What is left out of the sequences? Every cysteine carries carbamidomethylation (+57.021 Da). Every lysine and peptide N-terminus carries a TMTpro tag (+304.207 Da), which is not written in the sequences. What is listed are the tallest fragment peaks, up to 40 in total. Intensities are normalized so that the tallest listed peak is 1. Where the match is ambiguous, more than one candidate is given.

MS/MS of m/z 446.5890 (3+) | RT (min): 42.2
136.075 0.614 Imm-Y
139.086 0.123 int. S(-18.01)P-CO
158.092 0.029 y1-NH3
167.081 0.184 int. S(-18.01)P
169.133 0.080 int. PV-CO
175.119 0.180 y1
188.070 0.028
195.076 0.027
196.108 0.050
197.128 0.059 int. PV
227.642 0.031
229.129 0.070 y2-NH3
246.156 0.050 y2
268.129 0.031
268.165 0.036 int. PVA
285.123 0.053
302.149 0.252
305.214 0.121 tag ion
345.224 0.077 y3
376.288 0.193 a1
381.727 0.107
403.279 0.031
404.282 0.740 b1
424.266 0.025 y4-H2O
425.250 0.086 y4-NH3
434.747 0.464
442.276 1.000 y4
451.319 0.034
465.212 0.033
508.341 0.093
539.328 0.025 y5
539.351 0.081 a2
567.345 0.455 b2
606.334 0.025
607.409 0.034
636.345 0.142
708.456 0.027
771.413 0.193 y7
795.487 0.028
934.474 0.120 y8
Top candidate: VYYS(-18.01)PPVAR - highly likely
Chemical formula: C58[13C]7H97N13[15N]2O15; Calculated mass: 1336.7464 Da; Error: -0.9 ppm; Matched intensity: 75%; Bond coverage: 7 of 8; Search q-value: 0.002; Protein match: Microtubule cross-linking factor 2 (MTCL2, O94964); Observed mass: 1336.745 Da; Residues the ladder does not order: Y3-S4

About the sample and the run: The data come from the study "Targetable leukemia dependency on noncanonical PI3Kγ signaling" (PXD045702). Derived from Homo sapiens. Sample conditions: extract: phosphopeptide enrichment (Fe-NTA). Protease: trypsin. Data were collected with HCD fragmentation on Orbitrap Fusion Lumos.